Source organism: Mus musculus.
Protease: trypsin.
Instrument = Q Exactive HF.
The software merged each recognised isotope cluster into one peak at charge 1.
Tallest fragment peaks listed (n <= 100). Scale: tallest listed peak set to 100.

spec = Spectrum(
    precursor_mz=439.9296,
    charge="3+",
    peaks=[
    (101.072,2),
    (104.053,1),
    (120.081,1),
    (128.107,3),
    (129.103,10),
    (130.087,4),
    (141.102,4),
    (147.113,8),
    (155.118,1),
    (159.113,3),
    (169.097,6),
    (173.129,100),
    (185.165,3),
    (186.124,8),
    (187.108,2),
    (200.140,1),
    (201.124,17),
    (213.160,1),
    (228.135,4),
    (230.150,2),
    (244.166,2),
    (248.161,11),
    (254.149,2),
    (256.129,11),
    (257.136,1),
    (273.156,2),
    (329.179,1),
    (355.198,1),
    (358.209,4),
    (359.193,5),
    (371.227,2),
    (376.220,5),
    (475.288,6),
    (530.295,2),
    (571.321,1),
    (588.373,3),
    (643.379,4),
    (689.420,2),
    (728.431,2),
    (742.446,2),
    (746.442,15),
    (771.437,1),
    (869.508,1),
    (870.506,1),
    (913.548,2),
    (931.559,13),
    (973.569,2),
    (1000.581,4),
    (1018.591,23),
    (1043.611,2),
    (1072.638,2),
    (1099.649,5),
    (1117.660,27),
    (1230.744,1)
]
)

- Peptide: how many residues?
  Residues: 12.

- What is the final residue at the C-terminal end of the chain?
  Lysine, written K.

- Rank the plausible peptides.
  {"SLVSK(cam)GTLVQTK": "90%"}

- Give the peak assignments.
  a2 173.129
y10 1117.660
y9 1018.591
b2 201.124
y7 746.442
y8 931.559
y2 248.161
y1-H2O 129.103
y1 147.113
internal VS-H2O 169.097
y4 475.288
y10-H2O 1099.649
y3-NH3 359.193
y3 376.220
y1-NH3 130.087
y9-H2O 1000.581
internal VQ 228.135
y3-H2O 358.209
internal LV-CO 185.165
y5 588.373
internal VS-CO 159.113
y2-H2O 230.150
y6 689.420
internal VS 187.108
internal SK(cam) 273.156
y8-H2O 913.548
Imm-Q 101.072
internal GTLV 371.227
y7-H2O 728.431
internal VQ-CO 200.140
internal LV 213.160
y11 1230.744

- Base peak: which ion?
  m/z 173.129 represents a2, namely the first 2 residues (SL), charge 1+, minus CO.

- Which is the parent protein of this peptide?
  Histone H1.4 (H1-4, P43274), residues 86 to 97; it is shared, with other genes numbering 3.

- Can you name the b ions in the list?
  b2.